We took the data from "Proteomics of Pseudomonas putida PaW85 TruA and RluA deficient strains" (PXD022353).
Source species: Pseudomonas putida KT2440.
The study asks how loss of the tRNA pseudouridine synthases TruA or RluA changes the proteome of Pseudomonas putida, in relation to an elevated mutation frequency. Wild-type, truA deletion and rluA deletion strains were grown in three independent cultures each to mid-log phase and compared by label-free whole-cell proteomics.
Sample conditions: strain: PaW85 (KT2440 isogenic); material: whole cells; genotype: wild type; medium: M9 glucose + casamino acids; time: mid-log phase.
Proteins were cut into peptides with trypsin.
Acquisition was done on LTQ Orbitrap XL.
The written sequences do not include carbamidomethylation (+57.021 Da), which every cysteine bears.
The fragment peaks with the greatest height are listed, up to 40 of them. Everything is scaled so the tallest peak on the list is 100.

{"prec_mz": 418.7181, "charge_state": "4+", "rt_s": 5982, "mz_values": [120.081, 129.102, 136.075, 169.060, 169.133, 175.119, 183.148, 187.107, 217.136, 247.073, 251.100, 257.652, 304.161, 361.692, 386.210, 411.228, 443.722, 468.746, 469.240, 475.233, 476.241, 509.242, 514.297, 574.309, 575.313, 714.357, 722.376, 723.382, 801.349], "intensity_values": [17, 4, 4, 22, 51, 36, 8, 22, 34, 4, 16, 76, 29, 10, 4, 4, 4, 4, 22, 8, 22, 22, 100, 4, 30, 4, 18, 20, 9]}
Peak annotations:
175.12: y1 +R
304.16: y2 +E
514.30: y4 +PI
257.65: y4^2
411.23: y7^2 +HGI
575.31: y10^2 +AEK
714.36: y12^2 +DY
217.14: a2
247.07: internal-MD
136.08: immonium Y
Candidates:
- LMDYAEKHGIPIER [90%]
Modifications: none
Molecular formula: C74H118N20O22S
Precursor error: -1.0 ppm
Share of listed intensity explained: 53%
Bond coverage: 6 of 13
Protein match: Argininosuccinate synthase (argG, P59604)
Location: 157-170
Protein's organism: Pseudomonas putida
Precursor neutral mass: 1670.843 Da